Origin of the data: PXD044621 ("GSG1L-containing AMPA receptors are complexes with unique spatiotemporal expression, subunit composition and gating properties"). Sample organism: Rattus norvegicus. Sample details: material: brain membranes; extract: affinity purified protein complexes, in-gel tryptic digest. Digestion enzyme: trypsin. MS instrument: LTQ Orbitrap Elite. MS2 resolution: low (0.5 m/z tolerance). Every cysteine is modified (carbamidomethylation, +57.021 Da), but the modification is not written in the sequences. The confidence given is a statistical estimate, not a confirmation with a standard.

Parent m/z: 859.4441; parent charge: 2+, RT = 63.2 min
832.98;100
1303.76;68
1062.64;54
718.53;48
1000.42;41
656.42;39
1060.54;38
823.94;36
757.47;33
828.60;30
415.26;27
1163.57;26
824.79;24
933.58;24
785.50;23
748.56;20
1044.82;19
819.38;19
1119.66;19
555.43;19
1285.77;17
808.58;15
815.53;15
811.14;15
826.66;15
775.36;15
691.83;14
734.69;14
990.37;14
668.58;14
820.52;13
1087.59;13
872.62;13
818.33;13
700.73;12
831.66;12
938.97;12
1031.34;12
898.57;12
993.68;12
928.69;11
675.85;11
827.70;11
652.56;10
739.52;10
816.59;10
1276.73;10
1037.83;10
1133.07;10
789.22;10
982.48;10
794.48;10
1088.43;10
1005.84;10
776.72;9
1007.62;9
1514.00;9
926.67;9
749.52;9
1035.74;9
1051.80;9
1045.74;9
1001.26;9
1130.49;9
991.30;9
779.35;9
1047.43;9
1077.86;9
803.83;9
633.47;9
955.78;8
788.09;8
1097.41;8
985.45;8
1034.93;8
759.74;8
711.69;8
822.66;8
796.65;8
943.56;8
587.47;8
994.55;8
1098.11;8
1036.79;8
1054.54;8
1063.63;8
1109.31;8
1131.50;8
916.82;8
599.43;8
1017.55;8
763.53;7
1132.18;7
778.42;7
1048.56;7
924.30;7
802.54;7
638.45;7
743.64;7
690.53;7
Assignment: KLAELYGASEGPSPLW (prob. 0.99)
Formula: C80H120N18O24; Theoretical neutral mass: 1716.8723 Da; Mass error: +0.8 ppm; Cleavages seen: 10 of 15; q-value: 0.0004; Source protein: Cadherin-20 (Cdh20, Q5DWV1); Position in protein: 786-801; Organism: Rattus norvegicus; Precursor neutral mass: 1716.874 Da; Order not fixed by the main ion series: K1-E4, P12-S13, P14-L15
Peak annotations: b13 1303.76 | b10 1062.64 | b6 718.53 | y10 1000.42 | y6 656.42 | b7-H2O or b15++ 757.47 | b8-H2O 828.60 | y3 415.26 | y11 1163.57 | b9 933.58 | y7 785.50 | b11 1119.66 | b5 555.43 | b13-H2O 1285.77 | b7 775.36 | y8 872.62 | y12 1276.73 | b15 1514.00 | y10 M+1 1001.26 | y9 943.56 | b10 M+1 1063.63 | y5 599.43 | y6-H2O 638.45 | a6 690.53